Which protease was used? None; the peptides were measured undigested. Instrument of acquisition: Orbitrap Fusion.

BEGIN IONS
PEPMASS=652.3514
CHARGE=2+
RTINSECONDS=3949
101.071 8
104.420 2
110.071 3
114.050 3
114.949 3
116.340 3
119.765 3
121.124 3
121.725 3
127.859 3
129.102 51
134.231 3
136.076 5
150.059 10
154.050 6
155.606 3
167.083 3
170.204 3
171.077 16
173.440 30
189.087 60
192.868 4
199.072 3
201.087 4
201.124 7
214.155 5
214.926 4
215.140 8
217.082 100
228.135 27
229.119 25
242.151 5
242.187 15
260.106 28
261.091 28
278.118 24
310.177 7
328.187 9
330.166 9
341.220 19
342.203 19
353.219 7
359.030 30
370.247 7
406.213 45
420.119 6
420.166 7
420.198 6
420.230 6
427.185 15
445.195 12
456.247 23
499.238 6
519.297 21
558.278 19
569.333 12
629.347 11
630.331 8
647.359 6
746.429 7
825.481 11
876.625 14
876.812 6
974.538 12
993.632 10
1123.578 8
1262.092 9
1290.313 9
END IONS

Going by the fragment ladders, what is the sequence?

Converting the precursor at m/z 652.3514 (2+) to neutral mass gives 1302.688 Da.

The y ladder begins at 19.018 (water plus a proton) and is read from the C-terminus:
y1 150.059: +131.041 = M
y2 278.118: +128.059 = Q
y3 406.213: +128.095 = K
y4 519.297: +113.084 = L/I
y5 647.359: +128.062 = Q
y6 746.429: +99.070 = V
y8 974.538: +228.109 = maybe D + L/I, or E + V, or M + P; order not shown
Beyond the last y ion, up to the whole peptide (MH+): 329.16 = a gap (residues unknown)

b ladder as read from the N-terminus, with a proton (1.007) as the base:
b2 217.082: +216.075 = maybe C + L/I, or D + T, or E + S; order not shown
b3 330.166: +113.084 = L/I
b4 445.195: +115.029 = D
b5 558.278: +113.083 = L/I

Combined: [216.075 Da]LDLVQLKQM. These steps give only the mass of each gap. L stands for leucine or isoleucine, which have the same mass.

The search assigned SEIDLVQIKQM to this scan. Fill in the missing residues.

216.075 Da is SE, whose residues add up to 216.075.
The whole peptide comes to 1302.685 Da, against 1302.688 measured.

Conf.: 0.99
Annotated peaks:
  101.071 imm. Q
  150.059 y1
  189.087 a2
  199.072 b2-H2O
  201.124 ID-CO internal
  214.155 QI-CO internal
  217.082 b2
  228.135 VQ internal
  229.119 ID internal
  242.151 QI internal
  242.187 IK internal
  260.106 y2-H2O
  261.091 y2-NH3
  278.118 y2
  328.187 DLV internal
  330.166 b3
  341.220 LVQ internal
  342.203 IDL internal
  370.247 QIK internal
  406.213 y3
  427.185 b4-H2O
  445.195 b4
  456.247 DLVQ internal
  519.297 y4
  558.278 b5
  630.331 y5-NH3
  647.359 y5
  746.429 y6
  974.538 y8